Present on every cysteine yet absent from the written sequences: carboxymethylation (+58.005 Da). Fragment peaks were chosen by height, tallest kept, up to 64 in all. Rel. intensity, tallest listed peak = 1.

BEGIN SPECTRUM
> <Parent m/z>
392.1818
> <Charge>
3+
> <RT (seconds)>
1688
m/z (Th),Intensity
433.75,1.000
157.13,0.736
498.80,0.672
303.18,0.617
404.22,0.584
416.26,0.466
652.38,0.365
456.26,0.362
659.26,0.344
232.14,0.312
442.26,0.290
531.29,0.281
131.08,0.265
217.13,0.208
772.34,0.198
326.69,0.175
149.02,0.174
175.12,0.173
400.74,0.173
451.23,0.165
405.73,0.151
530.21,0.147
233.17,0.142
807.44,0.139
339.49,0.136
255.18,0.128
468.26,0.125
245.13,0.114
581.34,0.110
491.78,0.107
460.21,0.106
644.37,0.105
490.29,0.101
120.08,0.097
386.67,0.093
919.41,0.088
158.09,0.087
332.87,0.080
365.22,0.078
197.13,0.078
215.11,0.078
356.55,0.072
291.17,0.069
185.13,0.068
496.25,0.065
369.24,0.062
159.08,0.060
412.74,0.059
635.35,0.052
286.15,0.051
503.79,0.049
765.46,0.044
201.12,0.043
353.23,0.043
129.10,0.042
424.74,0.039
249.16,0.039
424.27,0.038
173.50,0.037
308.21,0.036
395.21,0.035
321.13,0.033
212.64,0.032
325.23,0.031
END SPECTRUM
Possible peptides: {"SAPFIECHGR": "70%", "ASPFIECHGR": "25%"}
Precursor neutral mass: 1173.524 Da
Fragment assignments (first sequence): 659.26 -> y(5), 232.14 -> y(2), 131.08 -> a(2), 772.34 -> y(6), 175.12 -> y(1), 530.21 -> y(4), 339.49 -> y(8) 3+, 460.21 -> y(7) 2+, 120.08 -> imm. F, 386.67 -> y(6) 2+, 919.41 -> y(7), 158.09 -> y(1)-NH3, 215.11 -> y(2)-NH3, 159.08 -> b(2), 321.13 -> y(5)-H2O 2+

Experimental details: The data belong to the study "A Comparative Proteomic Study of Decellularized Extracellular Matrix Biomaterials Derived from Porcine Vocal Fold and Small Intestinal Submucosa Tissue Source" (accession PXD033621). Taxonomy: Sus scrofa. Recorded for this sample: material: vocal fold; treatment: decellularized. Digested with trypsin. The experiment used Orbitrap Fusion as its mass spectrometer.